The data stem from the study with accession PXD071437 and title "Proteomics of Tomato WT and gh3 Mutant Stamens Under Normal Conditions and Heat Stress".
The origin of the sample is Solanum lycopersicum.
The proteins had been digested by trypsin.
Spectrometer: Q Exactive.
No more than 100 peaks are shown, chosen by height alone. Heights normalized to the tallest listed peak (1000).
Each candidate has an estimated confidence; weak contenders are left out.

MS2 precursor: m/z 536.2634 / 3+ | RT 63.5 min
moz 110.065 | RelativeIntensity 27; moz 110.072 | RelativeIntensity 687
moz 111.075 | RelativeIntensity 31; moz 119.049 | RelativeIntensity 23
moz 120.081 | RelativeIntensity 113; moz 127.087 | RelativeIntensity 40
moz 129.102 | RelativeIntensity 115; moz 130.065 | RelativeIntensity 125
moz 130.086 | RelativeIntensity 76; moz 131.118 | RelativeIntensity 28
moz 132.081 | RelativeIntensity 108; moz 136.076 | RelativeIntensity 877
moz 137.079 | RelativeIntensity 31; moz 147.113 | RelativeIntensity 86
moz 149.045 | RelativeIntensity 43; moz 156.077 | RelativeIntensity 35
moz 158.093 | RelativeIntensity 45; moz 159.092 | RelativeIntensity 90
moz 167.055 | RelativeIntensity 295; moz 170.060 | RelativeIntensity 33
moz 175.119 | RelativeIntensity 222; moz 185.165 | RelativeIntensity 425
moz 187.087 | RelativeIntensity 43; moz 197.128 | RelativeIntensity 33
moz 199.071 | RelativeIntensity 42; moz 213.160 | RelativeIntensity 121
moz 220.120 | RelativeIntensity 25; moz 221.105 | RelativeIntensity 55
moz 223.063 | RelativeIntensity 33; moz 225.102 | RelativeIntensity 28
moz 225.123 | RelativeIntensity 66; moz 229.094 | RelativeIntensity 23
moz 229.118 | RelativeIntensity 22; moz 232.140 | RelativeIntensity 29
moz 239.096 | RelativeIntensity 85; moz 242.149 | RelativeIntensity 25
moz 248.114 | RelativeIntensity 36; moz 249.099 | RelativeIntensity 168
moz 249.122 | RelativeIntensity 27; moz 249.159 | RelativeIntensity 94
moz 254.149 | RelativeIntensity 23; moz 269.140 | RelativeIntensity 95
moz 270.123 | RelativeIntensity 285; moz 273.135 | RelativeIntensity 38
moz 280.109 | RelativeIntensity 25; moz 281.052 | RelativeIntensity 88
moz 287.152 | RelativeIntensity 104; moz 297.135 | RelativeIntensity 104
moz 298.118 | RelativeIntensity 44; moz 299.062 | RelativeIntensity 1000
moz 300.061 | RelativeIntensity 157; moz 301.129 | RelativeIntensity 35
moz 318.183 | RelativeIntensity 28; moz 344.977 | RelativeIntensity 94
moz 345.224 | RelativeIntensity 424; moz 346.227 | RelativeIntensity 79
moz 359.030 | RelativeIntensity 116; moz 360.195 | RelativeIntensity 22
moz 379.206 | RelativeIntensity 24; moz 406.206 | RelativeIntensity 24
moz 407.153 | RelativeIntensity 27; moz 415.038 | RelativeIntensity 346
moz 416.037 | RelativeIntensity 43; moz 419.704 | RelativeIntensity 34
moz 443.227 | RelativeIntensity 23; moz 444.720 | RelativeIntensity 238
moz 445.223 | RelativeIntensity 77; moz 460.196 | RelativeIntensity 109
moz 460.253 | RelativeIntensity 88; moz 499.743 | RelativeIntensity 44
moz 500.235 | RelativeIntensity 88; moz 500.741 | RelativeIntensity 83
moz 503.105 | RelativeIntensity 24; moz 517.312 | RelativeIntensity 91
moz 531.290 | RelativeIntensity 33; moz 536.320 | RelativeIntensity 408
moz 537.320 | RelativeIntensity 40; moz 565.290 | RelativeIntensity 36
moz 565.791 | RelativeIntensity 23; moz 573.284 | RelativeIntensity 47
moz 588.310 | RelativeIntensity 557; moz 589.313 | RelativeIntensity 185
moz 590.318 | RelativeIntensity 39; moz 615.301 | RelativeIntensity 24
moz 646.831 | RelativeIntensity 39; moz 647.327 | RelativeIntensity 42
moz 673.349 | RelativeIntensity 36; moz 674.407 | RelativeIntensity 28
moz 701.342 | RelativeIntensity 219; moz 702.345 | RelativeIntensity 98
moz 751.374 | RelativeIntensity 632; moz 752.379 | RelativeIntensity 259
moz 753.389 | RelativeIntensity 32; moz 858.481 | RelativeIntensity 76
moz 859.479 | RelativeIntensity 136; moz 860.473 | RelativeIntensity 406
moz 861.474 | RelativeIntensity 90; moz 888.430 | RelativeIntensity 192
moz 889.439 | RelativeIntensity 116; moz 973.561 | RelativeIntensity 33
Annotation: 110.072 imm H, 111.075 imm H M+1, 136.076 imm Y, 137.079 imm Y M+1, 158.093 y_1-NH3, 159.092 imm W, 175.119 y_1, 229.118 int DI, 232.140 y_2, 242.149 int LQ, 273.135 int HY-CO, 287.152 a_2, 297.135 b_2-H2O, 298.118 b_2-NH3, 301.129 int HY, 345.224 y_3, 346.227 y_3 M+1, 379.206 int LQH, 407.153 int YGAD, 419.704 b_6-H2O++, 443.227 y_4-NH3, 444.720 y_8++, 445.223 y_8++ M+1, 460.196 b_3-H2O, 460.253 y_4, 499.743 y_9-H2O++, 500.235 y_9-NH3++, 500.741 y_9-NH3++ M+1, 531.290 y_5, 565.290 y_10++, 565.791 y_10++ M+1, 573.284 b_4-H2O, 588.310 y_6, 589.313 y_6 M+1, 590.318 y_6 M+2, 701.342 b_5-H2O, 702.345 b_5-H2O M+1, 751.374 y_7, 752.379 y_7 M+1, 753.389 y_7 M+2, 888.430 y_8, 889.439 y_8 M+1
Potential peptides:
- QWYLQHYGADIGR | 99%
Molecular formula: C74H103N21O20
Theoretical neutral mass: 1605.7688 Da
Observed mass: 1605.768 Da